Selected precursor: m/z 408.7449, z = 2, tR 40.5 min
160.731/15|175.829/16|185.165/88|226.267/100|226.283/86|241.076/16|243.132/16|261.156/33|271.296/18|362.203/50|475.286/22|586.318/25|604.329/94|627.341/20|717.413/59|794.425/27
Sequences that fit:
1. VLELTGGK (near certain, 99%)
Modified residues: none
Chemical formula: C36H65N9O12
Mass error: -0.0 ppm
Protein: Enoyl reductase (ER) domain-containing protein (CHLRE_11g476550v5, A8J6Y3)
Measured neutral mass: 815.475 Da
Residues the ladder does not order: G6-K8
Peaks accounted for: 185.165 = a(2)+, 243.132 = internal LE, 261.156 = y(3)+, 362.203 = y(4)+, 475.286 = y(5)+, 586.318 = y(6)-H2O+, 604.329 = y(6)+, 717.413 = y(7)+

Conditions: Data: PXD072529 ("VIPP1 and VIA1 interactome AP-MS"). Species in the dataset: Synechocystis sp. PCC 6803 and Chlamydomonas reinhardtii. Experimental condition: extract: co-immunoprecipitation eluate, in-gel trypsin digest. Enzymatic digestion was performed using trypsin. MS/MS fragmentation: HCD.